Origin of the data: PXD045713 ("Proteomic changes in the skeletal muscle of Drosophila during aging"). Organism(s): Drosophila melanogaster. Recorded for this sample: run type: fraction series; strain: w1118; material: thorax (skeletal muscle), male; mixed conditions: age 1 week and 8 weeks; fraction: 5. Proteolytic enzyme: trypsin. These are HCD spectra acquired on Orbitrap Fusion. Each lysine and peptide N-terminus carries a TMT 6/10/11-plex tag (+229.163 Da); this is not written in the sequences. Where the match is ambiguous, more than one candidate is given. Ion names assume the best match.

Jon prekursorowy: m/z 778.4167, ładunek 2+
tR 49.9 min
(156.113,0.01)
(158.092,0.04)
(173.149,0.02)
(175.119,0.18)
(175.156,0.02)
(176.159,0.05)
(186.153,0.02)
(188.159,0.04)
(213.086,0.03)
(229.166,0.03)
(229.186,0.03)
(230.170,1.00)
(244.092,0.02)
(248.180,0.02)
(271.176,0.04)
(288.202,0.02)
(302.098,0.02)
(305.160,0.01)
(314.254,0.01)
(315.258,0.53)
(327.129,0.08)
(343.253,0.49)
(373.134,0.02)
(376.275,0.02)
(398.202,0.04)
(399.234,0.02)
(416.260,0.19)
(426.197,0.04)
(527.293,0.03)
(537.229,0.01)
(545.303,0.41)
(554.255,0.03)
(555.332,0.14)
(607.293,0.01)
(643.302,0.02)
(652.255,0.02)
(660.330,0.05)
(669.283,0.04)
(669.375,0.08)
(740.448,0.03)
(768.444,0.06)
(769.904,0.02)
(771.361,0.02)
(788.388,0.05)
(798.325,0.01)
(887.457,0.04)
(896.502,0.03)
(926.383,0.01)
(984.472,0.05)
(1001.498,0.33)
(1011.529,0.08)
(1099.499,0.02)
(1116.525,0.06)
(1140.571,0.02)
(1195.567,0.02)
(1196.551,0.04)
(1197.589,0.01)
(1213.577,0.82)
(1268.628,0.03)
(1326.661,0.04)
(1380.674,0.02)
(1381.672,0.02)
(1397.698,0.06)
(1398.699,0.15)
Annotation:
y1: 175.119
y2: 288.202
y4: 416.260
y5: 545.303
y6: 660.330
y7: 788.388
y8: 887.457
y9: 1001.498
y10: 1116.525
y11: 1213.577
y11++: 607.293
b1: 343.253
b3: 555.332
b4: 669.375
b5: 768.444
b6: 896.502
b7: 1011.529
b8: 1140.571
b9: 1197.589
b10: 1268.628
y1-NH3: 158.092
y2-NH3: 271.176
y4-NH3: 399.234
y5-H2O: 527.293
y6-NH3: 643.302
y7-NH3: 771.361
y9-NH3: 984.472
y10-NH3: 1099.499
y11-H2O: 1195.567
y11-NH3: 1196.551
a1: 315.258
a5: 740.448
parent-NH3++: 769.904
int. PD: 213.086
int. QD: 244.092
int. DEG: 302.098
int. PDN: 327.129
int. QDE: 373.134
int. PDNV: 426.197
int. PDNVQ: 554.255
int. PDNVQD: 669.283
intact tag: 230.170
Best match: IPDNVQDEGALR
Estimated probability: 99%
Mods: only the fixed ones
Elemental formula: C63[13C]4H111N18[15N]O23
Mass error: -1.0 ppm
Explained intensity: 89%
Backbone bonds with an ion: 11 of 11
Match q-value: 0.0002
From protein: Protein ecdysoneless (ecd, Q9W032)
Protein positions: 26-37
Organism: Drosophila melanogaster
Observed mass: 1554.819 Da